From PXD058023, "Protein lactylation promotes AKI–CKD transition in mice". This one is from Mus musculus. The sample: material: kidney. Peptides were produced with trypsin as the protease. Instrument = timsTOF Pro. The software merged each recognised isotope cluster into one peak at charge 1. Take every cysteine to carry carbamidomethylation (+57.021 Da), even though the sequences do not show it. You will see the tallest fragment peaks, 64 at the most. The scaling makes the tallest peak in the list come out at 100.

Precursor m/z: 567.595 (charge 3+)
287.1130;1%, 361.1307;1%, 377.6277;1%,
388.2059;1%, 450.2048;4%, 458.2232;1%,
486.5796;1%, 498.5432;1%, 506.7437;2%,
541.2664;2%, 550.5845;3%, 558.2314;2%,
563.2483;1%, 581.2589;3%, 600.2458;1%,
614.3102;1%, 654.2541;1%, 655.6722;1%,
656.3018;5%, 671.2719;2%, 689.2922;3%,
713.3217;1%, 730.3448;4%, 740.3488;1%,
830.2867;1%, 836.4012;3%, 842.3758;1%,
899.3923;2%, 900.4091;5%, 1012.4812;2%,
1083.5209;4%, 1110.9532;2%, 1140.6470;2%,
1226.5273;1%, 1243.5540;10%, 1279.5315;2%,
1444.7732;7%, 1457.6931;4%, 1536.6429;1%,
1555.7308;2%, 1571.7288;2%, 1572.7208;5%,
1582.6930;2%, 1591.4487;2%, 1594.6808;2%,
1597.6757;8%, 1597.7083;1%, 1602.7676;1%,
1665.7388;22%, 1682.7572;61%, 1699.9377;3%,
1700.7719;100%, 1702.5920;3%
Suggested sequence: QDK[hydroxyisobutyryl]CALGWDHQEK (fairly confident)
Mods: hydroxyisobutyrylation on K3
Theoretical neutral mass: 1699.7624 Da
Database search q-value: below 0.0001
Species: Mus musculus
Observed mass: 1699.763 Da
Identified fragments:
287.1130;1% <unknown>, 361.1307;1% <unknown>, 377.6277;1% <unknown>,
388.2059;1% <unknown>, 450.2048;4% <y(7) 2+>, 458.2232;1% <b(3)>,
486.5796;1% <unknown>, 498.5432;1% <unknown>, 506.7437;2% <y(8) 2+>,
541.2664;2% <y(4)>, 550.5845;3% <unknown>, 558.2314;2% <unknown>,
563.2483;1% <unknown>, 581.2589;3% <unknown>, 600.2458;1% <b(4)-H2O>,
614.3102;1% <unknown>, 654.2541;1% <unknown>, 655.6722;1% <unknown>,
656.3018;5% <y(5)>, 671.2719;2% <b(5)-H2O>, 689.2922;3% <b(5)>,
713.3217;1% <b(11) 2+>, 730.3448;4% <unknown>, 740.3488;1% <unknown>,
830.2867;1% <unknown>, 836.4012;3% <unknown>, 842.3758;1% <y(6)>,
899.3923;2% <y(7)>, 900.4091;5% <unknown>, 1012.4812;2% <y(8)>,
1083.5209;4% <y(9)>, 1110.9532;2% <unknown>, 1140.6470;2% <unknown>,
1226.5273;1% <y(10)-NH3>, 1243.5540;10% <y(10)>, 1279.5315;2% <b(10)-H2O>,
1444.7732;7% <unknown>, 1457.6931;4% <y(11)>, 1536.6429;1% <b(12)-H2O>,
1555.7308;2% <unknown>, 1571.7288;2% <unknown>, 1572.7208;5% <y(12)>,
1582.6930;2% <unknown>, 1591.4487;2% <unknown>, 1594.6808;2% <unknown>,
1597.6757;8% <unknown>, 1597.7083;1% <unknown>, 1602.7676;1% <unknown>,
1665.7388;22% <unknown>, 1682.7572;61% <unknown>, 1699.9377;3% <unknown>,
1700.7719;100% <prec>, 1702.5920;3% <unknown>